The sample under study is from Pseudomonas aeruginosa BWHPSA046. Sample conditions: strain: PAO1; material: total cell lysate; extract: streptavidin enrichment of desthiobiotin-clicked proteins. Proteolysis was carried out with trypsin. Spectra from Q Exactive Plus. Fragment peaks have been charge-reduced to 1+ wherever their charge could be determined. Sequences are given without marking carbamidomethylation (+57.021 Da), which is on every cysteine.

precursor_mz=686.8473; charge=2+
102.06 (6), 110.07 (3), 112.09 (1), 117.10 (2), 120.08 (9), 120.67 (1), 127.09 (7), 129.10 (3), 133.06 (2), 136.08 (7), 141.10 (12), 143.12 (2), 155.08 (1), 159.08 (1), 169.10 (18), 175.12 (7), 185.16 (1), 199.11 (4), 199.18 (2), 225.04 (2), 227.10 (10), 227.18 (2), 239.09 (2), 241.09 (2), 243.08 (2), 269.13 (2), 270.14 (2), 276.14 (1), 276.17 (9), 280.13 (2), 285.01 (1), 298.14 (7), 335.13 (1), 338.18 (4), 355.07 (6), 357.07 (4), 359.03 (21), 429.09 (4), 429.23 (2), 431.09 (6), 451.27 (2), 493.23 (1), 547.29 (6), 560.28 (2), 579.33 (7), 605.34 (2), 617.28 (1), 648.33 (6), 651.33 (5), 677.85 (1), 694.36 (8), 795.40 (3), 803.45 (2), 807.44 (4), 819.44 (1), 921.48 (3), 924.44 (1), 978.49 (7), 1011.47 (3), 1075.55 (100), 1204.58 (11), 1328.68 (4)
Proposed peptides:
  APEPGNLDQLYR	99%
Modified residues: none
Chemical formula: C60H93N17O20
Error: +1.3 ppm
Matched intensity: 66%
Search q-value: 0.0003
Taxon: Pseudomonas aeruginosa
Order not shown by the fragments: none
Labelled peaks:
102.06 6 imm E
110.07 3 ?
112.09 1 imm R-NH3
117.10 2 ?
120.08 9 ?
120.67 1 ?
127.09 7 int. PG-CO
129.10 3 ?
133.06 2 ?
136.08 7 imm Y
141.10 12 a2+
143.12 2 ?
155.08 1 int. PG
159.08 1 ?
169.10 18 b2+
175.12 7 y1+
185.16 1 ?
199.11 4 int. PE-CO
199.18 2 ?
225.04 2 ?
227.10 10 int. PE
227.18 2 ?
239.09 2 ?
241.09 2 ?
243.08 2 ?
269.13 2 int. PGN
270.14 2 a3+
276.14 1 ?
276.17 9 ?
280.13 2 b3-H2O+
285.01 1 ?
298.14 7 b3+
335.13 1 ?
338.18 4 y2+
355.07 6 ?
357.07 4 ?
359.03 21 ?
429.09 4 ?
429.23 2 ?
431.09 6 ?
451.27 2 y3+
493.23 1 ?
547.29 6 ?
560.28 2 ?
579.33 7 y4+
605.34 2 ?
617.28 1 ?
648.33 6 ?
651.33 5 y11++
677.85 1 parent-H2O++
694.36 8 y5+
795.40 3 ?
803.45 2 ?
807.44 4 y6+
819.44 1 ?
921.48 3 y7+
924.44 1 ?
978.49 7 y8+
1011.47 3 ?
1075.55 100 y9+
1204.58 11 y10+
1328.68 4 ?